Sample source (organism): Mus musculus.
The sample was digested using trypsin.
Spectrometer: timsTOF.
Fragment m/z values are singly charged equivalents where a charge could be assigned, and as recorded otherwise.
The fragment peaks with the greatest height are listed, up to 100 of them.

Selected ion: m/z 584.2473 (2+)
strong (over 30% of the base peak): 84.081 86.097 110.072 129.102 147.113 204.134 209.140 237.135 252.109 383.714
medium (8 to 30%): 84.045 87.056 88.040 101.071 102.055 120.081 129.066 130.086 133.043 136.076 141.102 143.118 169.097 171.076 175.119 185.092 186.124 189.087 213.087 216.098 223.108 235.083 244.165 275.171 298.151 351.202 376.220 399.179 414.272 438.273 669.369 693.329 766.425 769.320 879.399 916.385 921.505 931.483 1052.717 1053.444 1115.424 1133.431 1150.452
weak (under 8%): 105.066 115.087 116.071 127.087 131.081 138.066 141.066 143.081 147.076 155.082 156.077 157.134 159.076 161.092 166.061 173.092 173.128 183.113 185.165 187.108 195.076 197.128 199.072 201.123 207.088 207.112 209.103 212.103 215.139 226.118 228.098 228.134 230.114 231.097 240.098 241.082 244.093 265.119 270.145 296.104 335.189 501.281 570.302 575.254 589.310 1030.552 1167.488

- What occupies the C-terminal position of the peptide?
  Lysine (K).

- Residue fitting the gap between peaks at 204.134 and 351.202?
  A gap of 147.068 fits phenylalanine (F), residue mass 147.068.

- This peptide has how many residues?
  Residue count: 9.

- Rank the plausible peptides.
  NHFC(cam)EEFGK (confident, 99%)

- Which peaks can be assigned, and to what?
  * 84.05 = imm. E-H2O
* 84.08 = imm. K-NH3
* 87.06 = a1+
* 102.06 = imm. E
* 110.07 = imm. H
* 120.08 = imm. F
* 129.10 = y1-H2O+
* 130.09 = y1-NH3+
* 133.04 = imm. C(cam)
* 147.11 = y1+
* 186.12 = y2-H2O+
* 187.11 = y2-NH3+
* 204.13 = y2+
* 235.08 = b2-NH3+
* 252.11 = b2+
* 351.20 = y3+
* 399.18 = b3+
* 769.32 = y6+
* 916.39 = y7+
* 1053.44 = y8+
* 1167.49 = parent+